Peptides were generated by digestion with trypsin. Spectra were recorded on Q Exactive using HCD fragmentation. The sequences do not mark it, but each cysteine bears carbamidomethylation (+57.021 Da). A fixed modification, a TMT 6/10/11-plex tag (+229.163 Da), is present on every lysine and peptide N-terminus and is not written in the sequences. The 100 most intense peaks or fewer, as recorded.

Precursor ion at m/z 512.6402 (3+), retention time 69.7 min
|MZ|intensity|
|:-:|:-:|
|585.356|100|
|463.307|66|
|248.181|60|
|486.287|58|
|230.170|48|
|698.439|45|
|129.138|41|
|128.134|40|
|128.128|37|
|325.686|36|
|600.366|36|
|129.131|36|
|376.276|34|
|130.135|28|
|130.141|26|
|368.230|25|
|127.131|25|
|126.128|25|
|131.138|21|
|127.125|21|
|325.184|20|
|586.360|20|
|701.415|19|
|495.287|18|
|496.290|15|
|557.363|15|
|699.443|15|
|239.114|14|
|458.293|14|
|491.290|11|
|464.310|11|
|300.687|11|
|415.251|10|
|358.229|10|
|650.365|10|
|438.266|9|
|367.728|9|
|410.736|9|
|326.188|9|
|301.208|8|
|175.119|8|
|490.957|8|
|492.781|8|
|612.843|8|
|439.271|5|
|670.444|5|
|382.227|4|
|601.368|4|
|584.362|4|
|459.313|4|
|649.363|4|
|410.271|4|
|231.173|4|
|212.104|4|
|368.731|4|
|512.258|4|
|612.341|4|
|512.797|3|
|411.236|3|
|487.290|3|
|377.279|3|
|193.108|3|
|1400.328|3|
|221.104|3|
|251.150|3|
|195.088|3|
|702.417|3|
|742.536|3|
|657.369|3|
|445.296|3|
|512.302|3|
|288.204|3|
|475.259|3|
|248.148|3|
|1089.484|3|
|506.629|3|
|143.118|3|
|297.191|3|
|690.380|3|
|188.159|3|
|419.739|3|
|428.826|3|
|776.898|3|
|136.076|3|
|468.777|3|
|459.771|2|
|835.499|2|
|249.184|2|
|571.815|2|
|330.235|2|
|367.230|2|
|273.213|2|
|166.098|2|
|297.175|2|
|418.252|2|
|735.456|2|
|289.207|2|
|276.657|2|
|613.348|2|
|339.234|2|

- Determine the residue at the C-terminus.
  The residue is lysine (K).

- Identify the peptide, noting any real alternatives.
  GAGAVIHTHSK
Match confidence: 0.98

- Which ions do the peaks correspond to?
  126.128 -> tag reporter; 127.125 -> tag reporter; 127.131 -> tag reporter; 128.128 -> tag reporter; 128.134 -> tag reporter; 129.131 -> tag reporter; 129.138 -> tag reporter; 130.135 -> tag reporter; 130.141 -> tag reporter; 131.138 -> tag reporter; 221.104 -> internal HT-H2O; 230.170 -> cleaved tag; 231.173 -> cleaved tag 13C; 239.114 -> internal HT; 251.150 -> internal IH; 300.687 -> y3++; 330.235 -> a2+; 358.229 -> b2+; 376.276 -> y1+; 377.279 -> y1+ 13C; 410.736 -> y5-H2O++; 411.236 -> y5-H2O++ 13C; 415.251 -> b3+; 418.252 -> b7++; 419.739 -> y5++; 445.296 -> y2-H2O+; 458.293 -> a4+; 459.771 -> b8-H2O++; 463.307 -> y2+; 464.310 -> y2+ 13C; 468.777 -> b8++; 486.287 -> b4+; 487.290 -> b4+ 13C; 557.363 -> a5+; 571.815 -> b10-H2O++; 585.356 -> b5+; 586.360 -> b5+ 13C; 600.366 -> y3+; 601.368 -> y3+ 13C; 670.444 -> a6+; 698.439 -> b6+; 699.443 -> b6+ 13C; 701.415 -> y4+; 702.417 -> y4+ 13C; 835.499 -> b7+